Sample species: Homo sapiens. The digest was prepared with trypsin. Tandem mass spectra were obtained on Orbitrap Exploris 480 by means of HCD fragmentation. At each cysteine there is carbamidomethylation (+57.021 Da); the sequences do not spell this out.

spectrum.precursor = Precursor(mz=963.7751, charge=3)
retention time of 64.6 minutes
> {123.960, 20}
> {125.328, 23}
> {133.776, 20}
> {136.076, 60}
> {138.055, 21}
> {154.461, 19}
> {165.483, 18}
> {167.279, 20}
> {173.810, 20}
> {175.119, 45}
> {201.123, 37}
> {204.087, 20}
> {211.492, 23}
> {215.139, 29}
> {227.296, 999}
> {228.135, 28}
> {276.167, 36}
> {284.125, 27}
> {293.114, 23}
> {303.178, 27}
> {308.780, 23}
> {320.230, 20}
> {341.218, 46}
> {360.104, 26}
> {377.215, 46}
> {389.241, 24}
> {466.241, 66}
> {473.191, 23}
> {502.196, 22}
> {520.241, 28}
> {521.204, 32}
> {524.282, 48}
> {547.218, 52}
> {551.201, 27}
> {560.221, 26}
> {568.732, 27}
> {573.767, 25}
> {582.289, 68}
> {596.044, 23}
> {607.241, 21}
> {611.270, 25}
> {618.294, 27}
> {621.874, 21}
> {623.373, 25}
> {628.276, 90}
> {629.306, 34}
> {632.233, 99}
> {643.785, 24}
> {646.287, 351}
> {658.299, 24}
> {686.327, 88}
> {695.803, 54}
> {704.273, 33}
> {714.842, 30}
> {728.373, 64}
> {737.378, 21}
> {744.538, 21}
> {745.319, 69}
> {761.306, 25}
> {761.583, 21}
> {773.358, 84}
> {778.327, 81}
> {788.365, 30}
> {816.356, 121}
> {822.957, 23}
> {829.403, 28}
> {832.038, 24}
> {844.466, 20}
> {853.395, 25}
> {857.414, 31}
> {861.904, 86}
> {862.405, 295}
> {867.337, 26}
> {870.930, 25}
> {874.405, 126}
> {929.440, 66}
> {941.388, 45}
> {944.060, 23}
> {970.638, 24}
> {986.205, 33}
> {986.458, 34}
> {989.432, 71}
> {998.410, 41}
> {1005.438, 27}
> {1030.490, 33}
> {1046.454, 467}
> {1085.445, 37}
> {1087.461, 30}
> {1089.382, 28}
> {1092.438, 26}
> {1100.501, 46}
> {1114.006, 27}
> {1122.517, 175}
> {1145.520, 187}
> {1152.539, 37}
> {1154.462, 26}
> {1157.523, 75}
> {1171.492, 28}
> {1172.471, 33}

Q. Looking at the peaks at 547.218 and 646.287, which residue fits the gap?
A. Measured gap 99.069 versus residue mass 99.068: a match to valine (V).

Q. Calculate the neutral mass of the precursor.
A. 2888.303 Da = 3 × (m/z − 1.00728).

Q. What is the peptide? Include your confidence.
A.
1. M[Oxidation]GPSSAVPGDSM[Oxidation]QLAITGGNEEGFFTTR (98%)

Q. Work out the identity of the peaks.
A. 175.119: y1, 276.167: y2, 377.215: y3, 524.282: y4, 547.218: b6, 582.289: b7-CH4SO, 618.294: a7, 628.276: b7-H2O, 632.233: internal PGDSM[Oxidation]Q, 646.287: b7, 658.299: y12++, 714.842: y13++, 728.373: y6, 857.414: y7, 870.930: y16++, 986.458: y8, 1100.501: y9, 1114.006: y21-NH3++, 1122.517: y21++, 1157.523: y10
Likely co-fragmented peptide: QVYEEEYGSSLEDDVVGDTSGYYQR (3+), giving 228.135: b2, 303.178: y2, 466.241: y3, 520.241: b4, 629.306: y4, 686.327: y5, 773.358: y6, 778.327: b6, 874.405: y7, 941.388: b7, 989.432: y8, 998.410: b8, 1046.454: y9, 1085.445: b9, 1145.520: y10, 1172.471: b10